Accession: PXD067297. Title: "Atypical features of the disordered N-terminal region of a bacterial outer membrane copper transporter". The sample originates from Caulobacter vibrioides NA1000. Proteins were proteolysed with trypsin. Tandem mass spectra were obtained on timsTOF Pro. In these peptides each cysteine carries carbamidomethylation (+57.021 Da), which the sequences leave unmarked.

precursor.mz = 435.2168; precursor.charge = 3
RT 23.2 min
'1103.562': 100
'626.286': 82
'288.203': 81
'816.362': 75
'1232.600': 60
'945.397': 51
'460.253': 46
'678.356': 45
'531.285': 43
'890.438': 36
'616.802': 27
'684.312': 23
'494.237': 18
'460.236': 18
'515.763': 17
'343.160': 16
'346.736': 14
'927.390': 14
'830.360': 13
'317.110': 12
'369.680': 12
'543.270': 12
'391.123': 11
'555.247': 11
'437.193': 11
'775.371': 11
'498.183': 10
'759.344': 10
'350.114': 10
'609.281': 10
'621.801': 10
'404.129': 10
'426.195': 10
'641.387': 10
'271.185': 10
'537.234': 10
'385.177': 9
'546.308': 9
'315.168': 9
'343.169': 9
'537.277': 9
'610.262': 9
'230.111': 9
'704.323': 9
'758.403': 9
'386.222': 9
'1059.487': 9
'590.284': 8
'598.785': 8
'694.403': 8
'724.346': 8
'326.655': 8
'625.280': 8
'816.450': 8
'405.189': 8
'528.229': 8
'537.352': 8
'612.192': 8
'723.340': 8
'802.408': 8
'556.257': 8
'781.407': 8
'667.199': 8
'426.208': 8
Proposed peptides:
1. AEGRPDFAGDLR, 99%
Formula: C55H86N18O19 | Theoretical neutral mass: 1302.6317 Da | Explained intensity: 49% | Cleavages seen: 7 of 11 | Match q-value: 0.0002 | Taxon: Caulobacter vibrioides | Residues the ladder does not order: G3-R4, P5-D6, G9-D10, L11-R12
Peak identities: 1103.562 -> y10, 626.286 -> b6, 288.203 -> y2, 1232.600 -> y11, 460.253 -> y4, 678.356 -> y6, 531.285 -> y5, 890.438 -> y8, 616.802 -> y11++, 494.237 -> b5-NH3, 543.270 -> y10-H2O++, 775.371 -> y7-H2O, 230.111 -> a3, 556.257 -> b11-H2O++, 426.208 -> int. GRPD